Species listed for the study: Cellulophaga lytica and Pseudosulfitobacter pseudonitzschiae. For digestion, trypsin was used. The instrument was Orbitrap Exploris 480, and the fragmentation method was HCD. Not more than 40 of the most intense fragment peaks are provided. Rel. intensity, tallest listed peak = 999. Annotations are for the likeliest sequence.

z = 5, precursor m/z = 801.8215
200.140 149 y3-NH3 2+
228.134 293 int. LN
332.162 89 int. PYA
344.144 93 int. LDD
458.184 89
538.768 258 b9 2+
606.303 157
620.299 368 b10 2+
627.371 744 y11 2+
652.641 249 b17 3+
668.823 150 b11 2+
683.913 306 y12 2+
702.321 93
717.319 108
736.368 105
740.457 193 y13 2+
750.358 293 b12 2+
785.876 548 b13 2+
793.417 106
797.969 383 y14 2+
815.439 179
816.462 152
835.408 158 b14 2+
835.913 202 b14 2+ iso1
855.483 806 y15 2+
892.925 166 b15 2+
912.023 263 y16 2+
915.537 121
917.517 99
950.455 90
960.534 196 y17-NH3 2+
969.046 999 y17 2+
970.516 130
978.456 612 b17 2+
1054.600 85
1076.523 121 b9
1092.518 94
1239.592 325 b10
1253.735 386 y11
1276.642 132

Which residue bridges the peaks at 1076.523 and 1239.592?
Between the peaks lies a gap of 163.069, matching tyrosine (Y), for which the residue mass is 163.063.

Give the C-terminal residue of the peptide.
Lysine [K].

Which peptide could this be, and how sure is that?
ALNHEHIFNYPYAVDNGINLDDILPGLQKEANRLK
Confidence: high

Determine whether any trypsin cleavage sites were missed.
n = 2; after K29 and R33.